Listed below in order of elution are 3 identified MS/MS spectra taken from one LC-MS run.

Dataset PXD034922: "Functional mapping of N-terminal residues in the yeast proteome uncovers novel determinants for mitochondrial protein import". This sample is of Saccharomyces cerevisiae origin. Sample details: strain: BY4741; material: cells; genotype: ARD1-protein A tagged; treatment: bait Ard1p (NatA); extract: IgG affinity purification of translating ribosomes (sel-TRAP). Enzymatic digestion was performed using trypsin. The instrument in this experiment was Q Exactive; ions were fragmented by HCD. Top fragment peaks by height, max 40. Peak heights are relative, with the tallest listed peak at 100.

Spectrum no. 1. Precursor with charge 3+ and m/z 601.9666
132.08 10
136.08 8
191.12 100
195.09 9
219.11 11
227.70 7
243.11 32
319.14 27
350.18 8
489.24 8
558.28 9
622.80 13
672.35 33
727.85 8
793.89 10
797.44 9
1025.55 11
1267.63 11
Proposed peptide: AFNQVEIRPEMLGHY [0.90]
Molecular formula: C81H122N22O23S | Share of listed intensity explained: 79% | Organism: Saccharomyces cerevisiae | Precursor neutral mass: 1802.878 Da | Cleavage: one end was not made by the enzyme
What each peak is:
ion	m/z
y2	319.14
y4	489.24
y9++	558.28
y10++	622.80
y11++	672.35
b2	219.11
y12-NH3++	727.85
a2	191.12
internal-GH	195.09
internal-NQ	243.11
imm. Y	136.08

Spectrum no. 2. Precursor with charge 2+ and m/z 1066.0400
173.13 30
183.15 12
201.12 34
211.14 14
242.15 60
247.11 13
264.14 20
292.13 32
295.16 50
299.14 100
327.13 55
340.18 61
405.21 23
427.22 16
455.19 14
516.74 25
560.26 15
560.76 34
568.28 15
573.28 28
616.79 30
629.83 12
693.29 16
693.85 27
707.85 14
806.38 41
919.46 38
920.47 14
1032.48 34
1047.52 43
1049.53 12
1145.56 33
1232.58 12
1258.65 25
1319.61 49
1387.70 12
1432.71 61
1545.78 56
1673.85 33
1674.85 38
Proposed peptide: SLSPLEPHSQNEILQYYL [0.90]
Molecular formula: C97H147N23O31 | Share of listed intensity explained: 41% | Organism: Saccharomyces cerevisiae | Precursor neutral mass: 2130.065 Da | Cleavage: one end was not made by the enzyme
What each peak is:
ion	m/z
y2	295.16
b2	201.12
b12	1319.61
b13	1432.71
b14	1545.78
b15	1673.85
y4-H2O	568.28
b13-H2O++	707.85
a2	173.13
internal-PLE	340.18
internal-LQY	405.21
internal-SPLE	427.22
internal-QYY	455.19
internal-PHSQNE	693.29
b15 13C	1674.85

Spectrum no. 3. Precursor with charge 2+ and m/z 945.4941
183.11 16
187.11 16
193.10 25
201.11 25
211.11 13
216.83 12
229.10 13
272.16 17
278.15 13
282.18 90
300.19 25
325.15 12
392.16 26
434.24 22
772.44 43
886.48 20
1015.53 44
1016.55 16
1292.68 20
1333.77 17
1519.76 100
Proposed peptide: VSLAPMYLENPLQGVMK [0.99]
Molecular formula: C85H140N20O24S2 | Share of listed intensity explained: 78% | Organism: Saccharomyces cerevisiae | Precursor neutral mass: 1888.974 Da | Cleavage: one end was not made by the enzyme
What each peak is:
ion	m/z
y2	278.15
y4	434.24
y7	772.44
y8	886.48
y9	1015.53
y13	1519.76
b2	187.11
b3	300.19
b3-H2O	282.18
internal-PM-CO	201.11
internal-PM	229.10
internal-SLA	272.16
internal-PMY	392.16